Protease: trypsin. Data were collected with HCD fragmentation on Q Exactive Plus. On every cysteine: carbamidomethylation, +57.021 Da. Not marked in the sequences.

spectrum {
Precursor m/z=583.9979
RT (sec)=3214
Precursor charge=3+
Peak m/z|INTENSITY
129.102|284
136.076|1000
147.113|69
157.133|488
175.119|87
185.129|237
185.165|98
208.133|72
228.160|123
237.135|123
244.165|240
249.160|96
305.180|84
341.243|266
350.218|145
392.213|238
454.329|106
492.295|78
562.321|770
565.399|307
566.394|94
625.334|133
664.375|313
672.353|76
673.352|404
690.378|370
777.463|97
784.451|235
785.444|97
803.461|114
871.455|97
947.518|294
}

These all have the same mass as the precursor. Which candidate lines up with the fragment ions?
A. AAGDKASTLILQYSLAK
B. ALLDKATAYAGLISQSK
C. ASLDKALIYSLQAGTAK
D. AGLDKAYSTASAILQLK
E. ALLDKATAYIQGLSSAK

E, that is, ALLDKATAYIQGLSSAK.

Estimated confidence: 99%
Annotation: y1-18 (129.102) | immonium Y (136.076) | y1 (147.113) | a2 (157.133) | b2 (185.129) | y3 (305.180) | y4 (392.213) | y6 (562.321) | y7-17 (673.352) | y7 (690.378) | b8 (784.451) | y8-18 (785.444) | y8 (803.461) | b9 (947.518)